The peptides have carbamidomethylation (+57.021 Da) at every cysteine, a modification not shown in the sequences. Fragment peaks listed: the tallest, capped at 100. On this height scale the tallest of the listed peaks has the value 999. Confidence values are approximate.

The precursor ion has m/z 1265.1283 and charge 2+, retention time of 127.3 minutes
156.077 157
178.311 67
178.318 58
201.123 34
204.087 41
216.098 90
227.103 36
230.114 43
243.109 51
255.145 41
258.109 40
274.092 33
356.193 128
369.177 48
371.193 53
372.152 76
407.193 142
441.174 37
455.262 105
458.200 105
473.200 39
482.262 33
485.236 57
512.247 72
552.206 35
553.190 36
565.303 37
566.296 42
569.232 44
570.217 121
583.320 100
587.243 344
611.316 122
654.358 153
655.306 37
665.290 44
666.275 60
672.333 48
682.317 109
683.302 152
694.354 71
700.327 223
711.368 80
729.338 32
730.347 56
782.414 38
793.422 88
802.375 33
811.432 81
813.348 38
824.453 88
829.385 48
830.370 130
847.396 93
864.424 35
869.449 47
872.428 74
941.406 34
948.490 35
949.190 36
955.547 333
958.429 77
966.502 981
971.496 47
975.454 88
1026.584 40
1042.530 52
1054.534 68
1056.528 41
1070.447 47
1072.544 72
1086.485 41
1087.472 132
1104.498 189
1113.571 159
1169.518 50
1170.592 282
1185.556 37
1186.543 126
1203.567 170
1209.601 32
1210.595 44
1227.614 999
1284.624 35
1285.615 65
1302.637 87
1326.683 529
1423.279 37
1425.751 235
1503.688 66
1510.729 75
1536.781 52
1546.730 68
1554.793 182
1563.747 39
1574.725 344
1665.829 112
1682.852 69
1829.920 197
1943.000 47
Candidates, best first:
1. NTNQEIFQEVVGGFPSQAQVTVH (prob. 99%)
PTMs: none; Chemical formula: C111H169N31O37; Error: +4.9 ppm; Share of listed intensity explained: 75%; Bonds covered: 20 of 22; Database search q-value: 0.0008; Source protein: Cholesteryl ester transfer protein (CETP, P11597); Protein's organism: Homo sapiens; Precursor neutral mass: 2528.242 Da; Peptide ends: one end was not made by the enzyme
Labelled peaks:
  156.077 y1
  255.145 y2
  356.193 y3
  455.262 y4
  583.320 y5
  654.358 y6
  782.414 y7
  869.449 y8
  966.502 y9
  1113.571 y10
  1170.592 y11
  1227.614 y12
  1326.683 y13
  1425.751 y14
  1554.793 y15
  1682.852 y16
  1829.920 y17
  1943.000 y18
  216.098 b2
  458.200 b4
  587.243 b5
  700.327 b6
  847.396 b7
  975.454 b8
  1104.498 b9
  1203.567 b10
  1302.637 b11
  1563.747 b14
  566.296 y5-NH3
  948.490 y9-H2O
  1209.601 y12-H2O
  1210.595 y12-NH3
  1536.781 y15-H2O
  1665.829 y16-NH3
  441.174 b4-NH3
  569.232 b5-H2O
  570.217 b5-NH3
  682.317 b6-H2O
  683.302 b6-NH3
  829.385 b7-H2O
  830.370 b7-NH3
  958.429 b8-NH3
  1086.485 b9-H2O
  1087.472 b9-NH3
  1185.556 b10-H2O
  1186.543 b10-NH3
  1284.624 b11-H2O
  1285.615 b11-NH3
  1546.730 b14-NH3
  672.333 a6
  201.123 int VT
  230.114 int QE-CO
  243.109 int NQ
  258.109 int QE
  371.193 int QEI
  372.152 int NQE
  473.200 int TNQE
  485.236 int NQEI
  512.247 int PSQAQ
  611.316 int PSQAQV

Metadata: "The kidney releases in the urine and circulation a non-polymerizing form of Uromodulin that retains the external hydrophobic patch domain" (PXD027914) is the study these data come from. Species sampled: Homo sapiens. Recorded for this sample: method: Orbitrap Fusion Lumos, chymotrypsin digest, EThcD. Protease used: chymotrypsin. How were the ions fragmented? By HCD.